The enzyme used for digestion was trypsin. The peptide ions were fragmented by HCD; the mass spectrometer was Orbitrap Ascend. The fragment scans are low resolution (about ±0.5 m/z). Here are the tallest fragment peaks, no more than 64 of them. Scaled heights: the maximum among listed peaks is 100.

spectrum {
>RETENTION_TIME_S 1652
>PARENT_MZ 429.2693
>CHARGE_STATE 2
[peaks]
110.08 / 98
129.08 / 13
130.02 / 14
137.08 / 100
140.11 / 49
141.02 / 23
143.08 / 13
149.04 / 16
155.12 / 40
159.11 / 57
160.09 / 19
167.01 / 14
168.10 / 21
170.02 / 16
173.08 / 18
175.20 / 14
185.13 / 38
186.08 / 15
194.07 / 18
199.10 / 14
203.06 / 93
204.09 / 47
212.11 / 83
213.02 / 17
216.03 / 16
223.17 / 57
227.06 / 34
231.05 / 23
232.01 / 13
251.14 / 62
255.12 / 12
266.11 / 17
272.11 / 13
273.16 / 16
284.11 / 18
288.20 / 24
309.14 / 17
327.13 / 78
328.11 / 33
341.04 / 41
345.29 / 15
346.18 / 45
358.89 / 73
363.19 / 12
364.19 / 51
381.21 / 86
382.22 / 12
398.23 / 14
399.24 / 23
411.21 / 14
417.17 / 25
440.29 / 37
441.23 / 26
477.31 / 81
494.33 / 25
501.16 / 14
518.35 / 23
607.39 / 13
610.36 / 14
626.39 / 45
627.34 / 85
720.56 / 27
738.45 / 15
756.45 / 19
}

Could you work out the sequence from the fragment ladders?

The precursor ion at m/z 429.2693 carries charge 2+, so its neutral mass is 856.524 Da.

y ions in order from the C-terminus, measured from water plus a proton (19.018):
y? 155.12: +136.10 = an unassigned stretch
y? 284.11: +128.99 = E
y? 381.21: +97.10 = P
y? 494.33: +113.12 = L/I
y? 607.39: +113.06 = L/I
y? 720.56: +113.17 = L/I
Mass difference, last y ion to MH+: 136.97 = H

b ladder from the N-terminus, baseline proton = 1.007:
b2 251.14: +250.13 = a gap that could be H + L/I, or S + Y
b3 364.19: +113.05 = L/I
b4 477.31: +113.12 = L/I
MH+ less water exceeds the last b ion by 362.21, corresponding to an unassigned stretch

The steps fix HLLLPE{136.10}, where a mass stands for residues that they leave open. Any L could be I.

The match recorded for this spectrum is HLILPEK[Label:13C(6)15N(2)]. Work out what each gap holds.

Gap 136.10 -> K[Label:13C(6)15N(2)] (136.109)
The peptide's calculated mass is 856.526 Da.

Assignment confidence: 99%
Marked peaks:
155.12 y1
284.11 y2
381.21 y3
494.33 y4
607.39 y5
720.56 y6
251.14 b2
364.19 b3
477.31 b4
137.08 y1-H2O
266.11 y2-H2O
363.19 y3-H2O
346.18 b3-H2O
223.17 a2
382.22 y3 13C